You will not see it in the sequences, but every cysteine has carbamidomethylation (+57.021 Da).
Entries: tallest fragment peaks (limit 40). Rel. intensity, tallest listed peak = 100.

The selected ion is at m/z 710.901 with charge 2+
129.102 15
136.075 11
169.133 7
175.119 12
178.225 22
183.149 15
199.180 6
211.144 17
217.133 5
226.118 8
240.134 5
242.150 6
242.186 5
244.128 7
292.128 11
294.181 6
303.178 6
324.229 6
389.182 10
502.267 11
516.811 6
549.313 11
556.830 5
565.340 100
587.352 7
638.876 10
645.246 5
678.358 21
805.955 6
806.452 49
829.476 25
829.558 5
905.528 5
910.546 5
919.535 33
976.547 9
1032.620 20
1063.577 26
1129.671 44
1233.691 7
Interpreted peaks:
175.119 → y1
183.149 → int(PL-CO)
211.144 → int(PL)
242.186 → int(LK)
292.128 → b3
303.178 → y2
324.229 → int(PLL)
389.182 → b4
502.267 → b5
516.811 → y8++
549.313 → y4
556.830 → y9-NH3++
565.340 → y9++
638.876 → y10++
678.358 → y5
806.452 → y6
919.535 → y7
1032.620 → y8
1129.671 → y9
Putative peptide: SGFPLLKEFVQR (prob. 0.99)
Modified residues: none
Matched intensity: 66%
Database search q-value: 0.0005
Source protein: Collagen alpha-3(VI) chain (COL6A3, P12111)
Residues: 1042-1053
Measured neutral mass: 1419.787 Da

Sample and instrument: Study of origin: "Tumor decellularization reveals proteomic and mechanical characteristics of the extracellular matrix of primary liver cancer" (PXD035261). The sample derives from Homo sapiens. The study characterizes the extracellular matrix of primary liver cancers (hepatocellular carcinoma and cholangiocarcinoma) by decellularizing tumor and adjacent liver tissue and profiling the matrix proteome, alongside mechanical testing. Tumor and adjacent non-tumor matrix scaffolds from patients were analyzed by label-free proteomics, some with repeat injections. Protease for the digest: trypsin. Acquired on Orbitrap Fusion Lumos with HCD.